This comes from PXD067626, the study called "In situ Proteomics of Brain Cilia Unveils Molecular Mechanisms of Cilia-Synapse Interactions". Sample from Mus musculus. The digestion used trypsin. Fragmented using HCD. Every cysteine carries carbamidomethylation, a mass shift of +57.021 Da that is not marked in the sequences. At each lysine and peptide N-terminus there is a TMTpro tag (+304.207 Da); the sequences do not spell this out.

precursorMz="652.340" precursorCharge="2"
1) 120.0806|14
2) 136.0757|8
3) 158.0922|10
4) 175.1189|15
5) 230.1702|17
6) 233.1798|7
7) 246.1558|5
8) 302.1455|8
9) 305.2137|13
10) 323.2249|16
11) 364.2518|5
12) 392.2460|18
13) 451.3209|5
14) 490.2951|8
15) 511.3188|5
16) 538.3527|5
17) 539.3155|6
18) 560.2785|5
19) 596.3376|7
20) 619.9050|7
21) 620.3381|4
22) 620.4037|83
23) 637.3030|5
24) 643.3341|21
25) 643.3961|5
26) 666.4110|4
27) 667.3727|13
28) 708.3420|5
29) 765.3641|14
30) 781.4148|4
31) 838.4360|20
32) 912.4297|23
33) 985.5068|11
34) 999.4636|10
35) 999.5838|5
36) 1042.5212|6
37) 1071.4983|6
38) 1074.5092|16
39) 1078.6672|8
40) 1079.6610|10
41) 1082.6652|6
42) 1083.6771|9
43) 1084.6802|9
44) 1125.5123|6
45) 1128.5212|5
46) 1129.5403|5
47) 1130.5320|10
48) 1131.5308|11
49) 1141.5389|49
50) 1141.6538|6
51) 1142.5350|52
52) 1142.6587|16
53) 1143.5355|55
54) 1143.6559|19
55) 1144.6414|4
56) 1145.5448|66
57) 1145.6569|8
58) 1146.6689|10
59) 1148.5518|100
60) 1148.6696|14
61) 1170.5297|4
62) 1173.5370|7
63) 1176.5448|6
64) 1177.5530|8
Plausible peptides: {"SFGAGGGFGSR": "99%"}
Chemical formula: C51[13C]7H87N15[15N]2O17
Calculated monoisotopic mass: 1302.6641 Da
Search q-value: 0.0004
Protein: Keratin, type II cytoskeletal 1 (KRT1, P04264)
Position in protein: 55-65
Taxon: Homo sapiens
Neutral mass: 1302.665 Da
Cleavage: one end was not made by the enzyme
Stretches of unproven order: none
Peaks accounted for:
| m/z | ion |
|---|---|
| 912.4297 | y10 |
| 643.3341 | parent-H2O(2+) |
| 838.4360 | b7 |
| 392.2460 | b1 |
| 175.1189 | y1 |
| 765.3641 | y9 |
| 120.0806 | Imm-F |
| 305.2137 | tag ion |
| 667.3727 | b4 |
| 985.5068 | b8 |
| 158.0922 | y1-NH3 |
| 302.1455 | y3-NH3 |
| 596.3376 | b3 |
| 539.3155 | b2 |
| 1042.5212 | b9 |
| 708.3420 | y8 |
| 511.3188 | a2 |
| 364.2518 | a1 |
| 637.3030 | y7 |
| 781.4148 | b6 |